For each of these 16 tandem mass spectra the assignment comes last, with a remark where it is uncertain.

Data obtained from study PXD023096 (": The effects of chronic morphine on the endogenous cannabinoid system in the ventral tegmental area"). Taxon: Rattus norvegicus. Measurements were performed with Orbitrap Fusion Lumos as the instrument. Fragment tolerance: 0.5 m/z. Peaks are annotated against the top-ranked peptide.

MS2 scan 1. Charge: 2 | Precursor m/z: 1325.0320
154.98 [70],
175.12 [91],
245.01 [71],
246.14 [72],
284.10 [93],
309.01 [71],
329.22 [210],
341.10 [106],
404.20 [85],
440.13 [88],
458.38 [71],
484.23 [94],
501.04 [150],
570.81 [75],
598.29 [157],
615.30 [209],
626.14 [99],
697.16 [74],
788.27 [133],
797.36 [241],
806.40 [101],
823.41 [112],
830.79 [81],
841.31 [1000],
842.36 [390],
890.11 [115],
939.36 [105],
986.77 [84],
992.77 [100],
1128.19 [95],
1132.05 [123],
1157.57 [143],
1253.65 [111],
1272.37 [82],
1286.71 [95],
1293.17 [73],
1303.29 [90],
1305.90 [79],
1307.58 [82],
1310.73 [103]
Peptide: unidentified

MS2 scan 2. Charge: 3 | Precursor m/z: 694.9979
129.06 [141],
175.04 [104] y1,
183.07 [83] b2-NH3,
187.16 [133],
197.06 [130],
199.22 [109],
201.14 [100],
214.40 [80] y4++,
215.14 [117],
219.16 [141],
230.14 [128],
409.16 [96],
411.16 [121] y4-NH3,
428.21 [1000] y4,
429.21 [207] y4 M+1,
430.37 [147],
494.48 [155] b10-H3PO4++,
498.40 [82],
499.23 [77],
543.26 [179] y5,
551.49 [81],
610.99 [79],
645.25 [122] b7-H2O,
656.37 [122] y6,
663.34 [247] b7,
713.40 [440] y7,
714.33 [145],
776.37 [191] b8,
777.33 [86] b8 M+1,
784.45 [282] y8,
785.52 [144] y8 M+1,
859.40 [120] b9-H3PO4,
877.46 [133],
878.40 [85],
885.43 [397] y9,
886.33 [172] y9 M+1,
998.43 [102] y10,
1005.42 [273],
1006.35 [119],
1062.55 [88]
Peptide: KACGDSTLT(ph)QITAGLDPVGR, moderate; alternatively KACGDSTLTQIT(ph)AGLDPVGR, very weak
Too few site-determining ions to place the modification firmly.
Species: Rattus norvegicus

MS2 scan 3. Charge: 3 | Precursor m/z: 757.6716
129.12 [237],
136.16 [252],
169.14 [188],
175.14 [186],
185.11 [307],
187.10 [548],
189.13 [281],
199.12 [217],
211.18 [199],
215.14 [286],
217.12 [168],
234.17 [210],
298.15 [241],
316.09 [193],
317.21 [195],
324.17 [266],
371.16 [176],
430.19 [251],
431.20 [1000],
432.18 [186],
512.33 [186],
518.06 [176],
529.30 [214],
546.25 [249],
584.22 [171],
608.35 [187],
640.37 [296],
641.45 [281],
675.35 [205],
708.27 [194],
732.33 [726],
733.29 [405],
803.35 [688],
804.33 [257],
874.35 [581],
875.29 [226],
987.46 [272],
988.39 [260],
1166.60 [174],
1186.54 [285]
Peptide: unknown

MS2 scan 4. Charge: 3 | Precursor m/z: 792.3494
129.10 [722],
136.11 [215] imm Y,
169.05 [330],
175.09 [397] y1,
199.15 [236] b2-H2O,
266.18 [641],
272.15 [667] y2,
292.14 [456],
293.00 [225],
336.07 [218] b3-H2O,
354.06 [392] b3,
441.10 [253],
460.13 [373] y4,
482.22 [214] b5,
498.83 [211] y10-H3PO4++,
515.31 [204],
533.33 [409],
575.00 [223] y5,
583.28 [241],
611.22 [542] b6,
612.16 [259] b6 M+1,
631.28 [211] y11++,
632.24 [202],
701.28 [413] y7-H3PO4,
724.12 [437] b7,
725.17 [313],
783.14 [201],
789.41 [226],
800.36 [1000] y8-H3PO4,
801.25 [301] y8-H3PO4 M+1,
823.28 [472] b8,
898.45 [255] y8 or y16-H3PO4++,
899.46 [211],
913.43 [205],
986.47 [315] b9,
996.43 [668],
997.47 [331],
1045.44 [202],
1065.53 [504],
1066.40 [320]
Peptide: TDHGAEIVYKS(ph)PVVS(ph)GDTSPR, strong
Modifications: phosphorylation on S11 and phosphorylation on S15
Species: Rattus norvegicus

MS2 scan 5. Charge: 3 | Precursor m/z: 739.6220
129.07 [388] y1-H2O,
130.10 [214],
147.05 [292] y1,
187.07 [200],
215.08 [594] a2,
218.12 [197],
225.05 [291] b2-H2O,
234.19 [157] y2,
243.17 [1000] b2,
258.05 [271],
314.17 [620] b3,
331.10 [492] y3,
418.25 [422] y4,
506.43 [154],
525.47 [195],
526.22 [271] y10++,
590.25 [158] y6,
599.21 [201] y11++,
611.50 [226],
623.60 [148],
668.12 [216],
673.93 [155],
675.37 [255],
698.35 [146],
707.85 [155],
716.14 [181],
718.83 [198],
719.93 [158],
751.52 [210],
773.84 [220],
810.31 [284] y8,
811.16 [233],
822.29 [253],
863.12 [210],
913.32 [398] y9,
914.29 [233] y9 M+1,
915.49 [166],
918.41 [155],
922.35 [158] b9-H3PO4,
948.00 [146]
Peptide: LEAVS(ph)HTSDM(ox)HCGYGDSPSK, very weak; alternatively LEAVSHT(ph)SDM(ox)HCGYGDSPSK, very weak; alternatively LEAVSHTS(ph)DM(ox)HCGYGDSPSK, very weak
Too few site-determining ions to place the modification firmly.
Species: Rattus norvegicus

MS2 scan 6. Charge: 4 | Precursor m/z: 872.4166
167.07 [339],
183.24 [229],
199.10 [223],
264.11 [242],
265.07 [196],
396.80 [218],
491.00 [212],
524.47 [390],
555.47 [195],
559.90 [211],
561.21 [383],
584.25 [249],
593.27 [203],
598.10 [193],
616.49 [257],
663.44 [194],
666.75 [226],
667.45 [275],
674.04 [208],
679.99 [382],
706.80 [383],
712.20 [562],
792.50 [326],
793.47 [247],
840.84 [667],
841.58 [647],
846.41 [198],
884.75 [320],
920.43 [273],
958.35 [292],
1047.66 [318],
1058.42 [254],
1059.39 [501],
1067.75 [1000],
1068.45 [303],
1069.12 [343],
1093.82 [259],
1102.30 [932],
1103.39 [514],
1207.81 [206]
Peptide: unidentified

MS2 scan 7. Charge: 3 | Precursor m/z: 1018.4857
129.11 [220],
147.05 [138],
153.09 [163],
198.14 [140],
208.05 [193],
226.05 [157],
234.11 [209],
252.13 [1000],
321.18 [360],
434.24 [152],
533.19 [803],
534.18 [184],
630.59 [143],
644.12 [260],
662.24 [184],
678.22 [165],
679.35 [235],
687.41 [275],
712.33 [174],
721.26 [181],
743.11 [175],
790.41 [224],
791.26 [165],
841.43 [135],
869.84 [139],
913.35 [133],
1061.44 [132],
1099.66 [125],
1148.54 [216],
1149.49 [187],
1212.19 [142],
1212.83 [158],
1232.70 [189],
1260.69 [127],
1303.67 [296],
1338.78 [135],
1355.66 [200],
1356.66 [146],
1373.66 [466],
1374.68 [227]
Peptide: no peptide assigned

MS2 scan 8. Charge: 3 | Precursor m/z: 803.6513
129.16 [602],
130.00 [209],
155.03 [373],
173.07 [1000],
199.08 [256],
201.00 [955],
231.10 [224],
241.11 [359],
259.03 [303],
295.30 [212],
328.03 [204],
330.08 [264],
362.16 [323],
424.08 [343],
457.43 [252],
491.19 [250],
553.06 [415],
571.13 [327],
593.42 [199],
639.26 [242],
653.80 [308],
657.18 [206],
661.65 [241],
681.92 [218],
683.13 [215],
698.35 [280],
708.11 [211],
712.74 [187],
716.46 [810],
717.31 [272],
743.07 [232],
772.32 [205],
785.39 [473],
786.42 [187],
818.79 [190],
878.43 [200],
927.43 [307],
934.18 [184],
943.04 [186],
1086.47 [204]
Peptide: unassigned

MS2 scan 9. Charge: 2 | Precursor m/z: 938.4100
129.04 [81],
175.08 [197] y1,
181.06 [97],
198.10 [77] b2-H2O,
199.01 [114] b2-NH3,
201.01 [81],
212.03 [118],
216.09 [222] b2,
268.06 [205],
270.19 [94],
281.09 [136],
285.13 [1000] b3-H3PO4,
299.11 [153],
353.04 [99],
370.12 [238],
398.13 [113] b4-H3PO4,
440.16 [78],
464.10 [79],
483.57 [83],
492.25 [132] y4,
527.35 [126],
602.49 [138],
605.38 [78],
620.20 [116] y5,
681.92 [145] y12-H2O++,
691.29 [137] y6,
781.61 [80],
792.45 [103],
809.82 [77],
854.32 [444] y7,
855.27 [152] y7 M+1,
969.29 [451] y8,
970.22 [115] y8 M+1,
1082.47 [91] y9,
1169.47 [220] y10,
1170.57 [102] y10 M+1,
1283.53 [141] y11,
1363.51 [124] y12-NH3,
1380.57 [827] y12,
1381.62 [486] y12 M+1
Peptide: SQS(ph)LPNSLDYAQTSER, very strong
Modifications: phosphorylation on S3
Species: Rattus norvegicus

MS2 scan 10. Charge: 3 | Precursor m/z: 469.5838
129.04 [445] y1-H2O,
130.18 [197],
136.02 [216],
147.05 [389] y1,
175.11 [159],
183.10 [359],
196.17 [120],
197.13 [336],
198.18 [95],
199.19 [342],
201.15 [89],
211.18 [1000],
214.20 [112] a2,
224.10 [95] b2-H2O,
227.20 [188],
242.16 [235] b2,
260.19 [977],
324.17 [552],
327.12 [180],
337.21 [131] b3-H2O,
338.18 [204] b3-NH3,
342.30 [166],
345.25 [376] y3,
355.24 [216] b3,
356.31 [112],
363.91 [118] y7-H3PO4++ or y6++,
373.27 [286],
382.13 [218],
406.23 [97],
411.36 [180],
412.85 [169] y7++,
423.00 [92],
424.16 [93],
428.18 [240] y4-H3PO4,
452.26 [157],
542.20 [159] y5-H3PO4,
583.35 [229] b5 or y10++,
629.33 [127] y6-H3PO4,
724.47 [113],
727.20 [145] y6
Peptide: KLLLDPSNT(ph)PTK, strong; alternatively KLLLDPS(ph)NTPTK, very weak
Too few site-determining ions to place the modification firmly.
Modifications: phosphorylation on T9
Species: Rattus norvegicus

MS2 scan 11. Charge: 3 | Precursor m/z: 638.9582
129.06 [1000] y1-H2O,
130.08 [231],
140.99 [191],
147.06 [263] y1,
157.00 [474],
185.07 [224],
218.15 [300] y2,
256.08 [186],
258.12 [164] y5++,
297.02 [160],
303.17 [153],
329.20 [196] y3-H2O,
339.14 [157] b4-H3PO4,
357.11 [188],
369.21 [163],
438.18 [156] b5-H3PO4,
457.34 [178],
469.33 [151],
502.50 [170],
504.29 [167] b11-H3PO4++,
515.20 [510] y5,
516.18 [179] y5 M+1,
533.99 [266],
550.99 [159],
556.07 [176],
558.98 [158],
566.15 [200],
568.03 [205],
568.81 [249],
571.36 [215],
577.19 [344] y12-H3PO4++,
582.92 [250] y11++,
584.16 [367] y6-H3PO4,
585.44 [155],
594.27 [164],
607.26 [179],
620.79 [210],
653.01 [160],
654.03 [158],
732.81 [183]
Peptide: S(ph)PATVKSPGEAKS(ph)PAEAK, moderate; alternatively SPAT(ph)VKSPGEAKS(ph)PAEAK, very weak; alternatively SPATVKS(ph)PGEAKS(ph)PAEAK, very weak
Too few site-determining ions to place the modification firmly.
Species: Rattus norvegicus

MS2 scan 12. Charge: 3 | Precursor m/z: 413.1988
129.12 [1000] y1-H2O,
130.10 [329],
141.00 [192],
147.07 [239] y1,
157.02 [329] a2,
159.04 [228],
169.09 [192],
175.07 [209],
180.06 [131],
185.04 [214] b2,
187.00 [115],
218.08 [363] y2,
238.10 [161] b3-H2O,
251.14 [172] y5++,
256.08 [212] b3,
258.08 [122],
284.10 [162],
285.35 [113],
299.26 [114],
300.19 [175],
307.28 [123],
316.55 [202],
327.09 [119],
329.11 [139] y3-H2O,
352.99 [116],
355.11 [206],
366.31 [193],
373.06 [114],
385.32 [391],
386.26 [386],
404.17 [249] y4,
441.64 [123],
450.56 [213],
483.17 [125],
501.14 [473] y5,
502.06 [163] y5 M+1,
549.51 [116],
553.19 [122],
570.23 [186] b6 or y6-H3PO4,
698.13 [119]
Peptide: SPASVKS(ph)PGEAK, strong; alternatively SPAS(ph)VKSPGEAK, very weak
Too few site-determining ions to place the modification firmly.
Modifications: phosphorylation on S7
Species: Rattus norvegicus

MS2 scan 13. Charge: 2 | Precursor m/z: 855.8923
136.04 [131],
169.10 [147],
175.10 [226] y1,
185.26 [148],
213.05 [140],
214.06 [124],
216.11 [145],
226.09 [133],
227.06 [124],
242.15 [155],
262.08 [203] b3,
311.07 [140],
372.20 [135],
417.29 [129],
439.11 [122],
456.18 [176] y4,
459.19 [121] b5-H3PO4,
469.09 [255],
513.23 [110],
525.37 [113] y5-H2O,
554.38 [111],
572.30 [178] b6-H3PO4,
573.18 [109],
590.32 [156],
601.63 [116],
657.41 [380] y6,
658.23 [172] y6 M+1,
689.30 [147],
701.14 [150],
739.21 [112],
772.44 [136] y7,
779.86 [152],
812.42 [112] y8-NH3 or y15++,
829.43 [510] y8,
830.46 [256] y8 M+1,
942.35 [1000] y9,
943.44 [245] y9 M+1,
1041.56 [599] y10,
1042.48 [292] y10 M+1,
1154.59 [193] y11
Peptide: SCAS(ph)QLVLGDNSPALR, moderate; alternatively S(ph)CASQLVLGDNSPALR, very weak
Too few site-determining ions to place the modification firmly.
Species: Rattus norvegicus

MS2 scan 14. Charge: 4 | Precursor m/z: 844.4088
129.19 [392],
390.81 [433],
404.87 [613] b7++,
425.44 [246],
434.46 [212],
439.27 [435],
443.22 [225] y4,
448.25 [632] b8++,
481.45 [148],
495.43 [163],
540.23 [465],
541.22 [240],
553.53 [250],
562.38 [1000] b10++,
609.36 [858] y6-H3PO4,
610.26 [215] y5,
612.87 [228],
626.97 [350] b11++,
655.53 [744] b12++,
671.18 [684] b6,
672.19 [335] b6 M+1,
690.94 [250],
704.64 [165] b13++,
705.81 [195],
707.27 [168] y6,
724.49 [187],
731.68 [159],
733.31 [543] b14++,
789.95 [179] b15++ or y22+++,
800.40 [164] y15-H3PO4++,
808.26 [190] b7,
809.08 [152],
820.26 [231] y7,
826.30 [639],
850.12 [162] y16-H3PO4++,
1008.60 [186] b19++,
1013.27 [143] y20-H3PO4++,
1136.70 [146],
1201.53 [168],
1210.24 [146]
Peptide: RPSTNDHSLDEGVGLVHSNTATEHIPS(ph)PAKK, very strong
Modifications: phosphorylation on S27
Species: Rattus norvegicus

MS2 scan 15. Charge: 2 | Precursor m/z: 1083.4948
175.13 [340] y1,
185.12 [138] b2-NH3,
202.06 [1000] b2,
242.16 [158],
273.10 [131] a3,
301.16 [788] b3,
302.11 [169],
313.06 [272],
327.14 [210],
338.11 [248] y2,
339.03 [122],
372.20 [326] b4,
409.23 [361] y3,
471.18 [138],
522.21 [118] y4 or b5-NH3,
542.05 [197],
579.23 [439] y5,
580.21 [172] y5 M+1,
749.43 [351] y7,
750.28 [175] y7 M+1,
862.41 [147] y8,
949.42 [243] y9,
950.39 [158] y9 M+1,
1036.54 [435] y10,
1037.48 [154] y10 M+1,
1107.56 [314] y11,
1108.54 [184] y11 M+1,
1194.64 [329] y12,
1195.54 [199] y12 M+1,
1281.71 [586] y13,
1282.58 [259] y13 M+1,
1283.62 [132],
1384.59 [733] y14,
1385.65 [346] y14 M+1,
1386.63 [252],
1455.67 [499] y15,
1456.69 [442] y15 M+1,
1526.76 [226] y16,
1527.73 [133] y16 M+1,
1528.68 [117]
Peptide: SNVAS(ph)TAACSSASSLGLGLAYR, strong; alternatively SNVAST(ph)AACSSASSLGLGLAYR, very weak
Too few site-determining ions to place the modification firmly.
Modifications: phosphorylation on S5
Species: Rattus norvegicus

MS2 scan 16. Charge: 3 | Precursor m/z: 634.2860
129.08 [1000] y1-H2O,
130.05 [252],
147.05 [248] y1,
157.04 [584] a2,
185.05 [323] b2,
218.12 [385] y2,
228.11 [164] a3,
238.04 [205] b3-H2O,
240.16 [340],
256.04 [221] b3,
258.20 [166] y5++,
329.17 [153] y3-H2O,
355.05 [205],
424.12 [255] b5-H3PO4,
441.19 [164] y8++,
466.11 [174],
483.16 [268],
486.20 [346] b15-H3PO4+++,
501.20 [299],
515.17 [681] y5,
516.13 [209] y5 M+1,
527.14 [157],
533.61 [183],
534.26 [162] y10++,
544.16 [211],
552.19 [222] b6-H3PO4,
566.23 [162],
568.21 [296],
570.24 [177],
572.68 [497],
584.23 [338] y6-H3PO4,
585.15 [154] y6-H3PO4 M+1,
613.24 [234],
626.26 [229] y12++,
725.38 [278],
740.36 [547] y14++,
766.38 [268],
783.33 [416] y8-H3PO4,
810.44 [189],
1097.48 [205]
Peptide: SPAS(ph)VKSPGEAKS(ph)PAEAK, moderate; alternatively SPASVKS(ph)PGEAKS(ph)PAEAK, very weak; alternatively S(ph)PASVKSPGEAKS(ph)PAEAK, very weak
Too few site-determining ions to place the modification firmly.
Species: Rattus norvegicus